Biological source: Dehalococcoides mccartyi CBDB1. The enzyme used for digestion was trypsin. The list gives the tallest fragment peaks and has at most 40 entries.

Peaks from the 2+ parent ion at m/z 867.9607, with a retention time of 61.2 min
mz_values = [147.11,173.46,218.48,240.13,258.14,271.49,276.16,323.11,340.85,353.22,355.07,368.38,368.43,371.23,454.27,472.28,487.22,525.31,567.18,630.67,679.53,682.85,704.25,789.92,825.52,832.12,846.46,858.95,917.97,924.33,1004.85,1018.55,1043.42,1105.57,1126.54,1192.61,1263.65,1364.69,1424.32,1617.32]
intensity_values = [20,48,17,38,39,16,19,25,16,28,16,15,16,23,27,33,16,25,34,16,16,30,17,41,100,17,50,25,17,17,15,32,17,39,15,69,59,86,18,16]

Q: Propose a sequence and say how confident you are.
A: [Carbamyl]-ITITASSGLSKEEVEK, probable

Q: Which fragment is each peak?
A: 147.11 [y1]; 240.13 [b2-H2O]; 258.14 [b2]; 276.16 [y2]; 353.22 [b3-H2O]; 371.23 [b3]; 454.27 [b4-H2O]; 472.28 [b4]; 525.31 [b5-H2O]; 682.85 [y13++]; 789.92 [y15++]; 858.95 [precursor-H2O++]; 1018.55 [y9]; 1105.57 [y10]; 1192.61 [y11]; 1263.65 [y12]; 1364.69 [y13]

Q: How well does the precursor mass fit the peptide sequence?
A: m/z (calc) = 867.9596; error = +1.2 ppm.

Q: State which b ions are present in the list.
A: b2, b3 and b4.